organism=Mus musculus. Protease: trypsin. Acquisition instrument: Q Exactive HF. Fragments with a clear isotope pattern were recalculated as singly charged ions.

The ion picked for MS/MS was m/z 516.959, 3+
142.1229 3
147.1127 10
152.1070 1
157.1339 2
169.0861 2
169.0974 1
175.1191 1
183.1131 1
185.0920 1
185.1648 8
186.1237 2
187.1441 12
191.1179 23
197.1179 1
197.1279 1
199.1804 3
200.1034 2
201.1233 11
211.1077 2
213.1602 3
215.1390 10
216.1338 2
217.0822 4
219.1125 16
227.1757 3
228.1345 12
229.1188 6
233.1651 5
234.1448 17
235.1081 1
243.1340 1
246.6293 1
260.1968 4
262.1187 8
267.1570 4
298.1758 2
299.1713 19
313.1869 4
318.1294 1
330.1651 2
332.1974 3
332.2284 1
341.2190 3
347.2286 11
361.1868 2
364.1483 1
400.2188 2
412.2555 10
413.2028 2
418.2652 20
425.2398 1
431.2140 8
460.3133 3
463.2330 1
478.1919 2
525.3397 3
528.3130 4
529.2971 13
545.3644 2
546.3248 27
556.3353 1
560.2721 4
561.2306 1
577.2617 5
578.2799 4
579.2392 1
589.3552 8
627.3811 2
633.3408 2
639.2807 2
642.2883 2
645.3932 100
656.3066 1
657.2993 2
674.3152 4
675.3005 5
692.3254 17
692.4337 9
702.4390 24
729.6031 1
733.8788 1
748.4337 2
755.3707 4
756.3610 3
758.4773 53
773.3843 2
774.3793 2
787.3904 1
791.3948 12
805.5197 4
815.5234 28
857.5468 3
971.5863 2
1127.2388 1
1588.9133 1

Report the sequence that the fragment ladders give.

Precursor neutral mass is 1547.855 Da (m/z 516.959, charge state 3+).

y ladder, read from the C-terminal end, beginning with water plus a proton (19.018):
y1 147.1127: +128.0949 = K
y2 234.1448: +87.0321 = S
y3 347.2286: +113.0838 = L/I
y4 418.2652: +71.0366 = A
y5 546.3248: +128.0596 = Q
y6 645.3932: +99.0684 = V
y7 758.4773: +113.0841 = L/I
y8 857.5468: +99.0695 = V
y9 971.5863: +114.0395 = N
Final y -> MH+: 577.28 = an unresolved gap

b series read N-terminus first; origin at a proton (1.007):
b2 215.1390: +214.1317 = a gap (could be L/I + T, in either order)
b4 431.2140: +216.0750 = a gap (could be C + L/I, or D + T, or E + S, in either order)
b5 578.2799: +147.0659 = F
b6 692.3254: +114.0455 = N
b7 791.3948: +99.0694 = V

Partial sequence: [214.1317 Da][216.0750 Da]FNVLVQALSK. L is written for L/I.

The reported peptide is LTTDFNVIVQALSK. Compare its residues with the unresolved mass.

- LT: calculated 214.132, observed 214.1317
- TD: calculated 216.075, observed 216.0750
The peptide's calculated mass is 1547.856 Da.

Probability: 99%
Interpreted peaks:
147.1127	y_1
185.1648	int VI-CO
187.1441	a_2
197.1279	b_2-H2O
200.1034	int QA
201.1233	y_4-NH3^2+
213.1602	int VI
215.1390	b_2
216.1338	y_2-H2O
217.0822	int TD
228.1345	int VQ
234.1448	y_2
262.1187	int FN
298.1758	b_3-H2O
299.1713	int VQA
313.1869	int QAL
318.1294	int TTD
341.2190	int IVQ
347.2286	y_3
361.1868	int FNV
364.1483	int TDF
400.2188	int QALS
412.2555	int IVQA
413.2028	b_4-H2O
418.2652	y_4
431.2140	b_4
478.1919	int TDFN
528.3130	y_5-H2O
529.2971	y_5-NH3
546.3248	y_5
560.2721	b_5-H2O
578.2799	b_5
627.3811	y_6-H2O
645.3932	y_6
674.3152	b_6-H2O
675.3005	b_6-NH3
692.3254	b_6
758.4773	y_7
773.3843	b_7-H2O
791.3948	b_7
857.5468	y_8
971.5863	y_9